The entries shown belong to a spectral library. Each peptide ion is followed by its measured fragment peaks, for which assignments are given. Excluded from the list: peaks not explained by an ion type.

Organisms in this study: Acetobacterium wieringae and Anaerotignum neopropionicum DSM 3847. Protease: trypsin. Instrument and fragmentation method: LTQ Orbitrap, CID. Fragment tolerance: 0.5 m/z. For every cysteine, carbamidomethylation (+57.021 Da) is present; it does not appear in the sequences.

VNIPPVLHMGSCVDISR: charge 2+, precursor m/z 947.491
375.3 3 y3
407.2 1 b4-NH3
490.4 1 y4
733.4 3 b7
775.3 3 y14-H2O^2
784.6 100 y14^2
841.2 8 y15^2
870.6 1 b8
893.5 6 y8
1001.5 2 b9
1024.5 5 y9
1161.6 12 y10
1162.7 3 y10 13C
1274.5 9 y11
1275.4 2 y11 13C
1470.8 5 y13
1567.9 8 y14
1568.9 2 y14 13C
1720.0 1 b16
Assignment confidence: confident

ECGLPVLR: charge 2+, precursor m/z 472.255
288.2 4 y2
290.1 2 b2
329.2 15 b3-H2O
460.1 3 b4
484.4 100 y4
638.2 2 b6-H2O
Assignment confidence: confident

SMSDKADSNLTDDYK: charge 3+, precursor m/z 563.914
191.1 5 a2
219.1 5 b2
468.8 4 b9^2
525.3 14 b10^2
540.1 8 y4
549.1 6 b5
575.9 3 b11^2
641.3 34 y5
681.8 14 b13-H2O^2
690.9 2 b13^2
727.3 25 y13-H2O^2
736.4 100 y13^2
754.3 7 y6
772.3 2 b14^2
868.2 3 y7
936.3 3 b9
Assignment confidence: confident

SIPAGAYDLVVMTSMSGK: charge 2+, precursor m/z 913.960
509.2 3 y5
741.3 7 y7
813.9 100 y16^2
840.3 6 y8
1052.6 3 y10
1068.6 3 b11-H2O
1167.6 4 y11
1626.8 3 y16
Assignment confidence: confident

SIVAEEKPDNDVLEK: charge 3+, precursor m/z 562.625
173.2 5 a2
201.0 5 b2
496.1 7 y13^3
594.0 3 y10^2
658.5 8 y11^2
694.1 31 y12^2
743.6 100 y13^2
Assignment confidence: confident

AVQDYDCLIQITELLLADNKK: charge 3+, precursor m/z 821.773
299.1 2 b3
389.4 2 y3
693.6 13 y12^2
750.2 15 y13^2
759.4 59 y19-H2O^3
765.2 63 y19^3
801.5 5 y7
806.7 6 y14^2
886.5 12 y15^2
944.1 46 y16^2
1016.5 3 y17-H2O^2
1025.4 22 y17^2
1083.2 100 y18^2
1147.3 28 y19^2
Assignment confidence: probable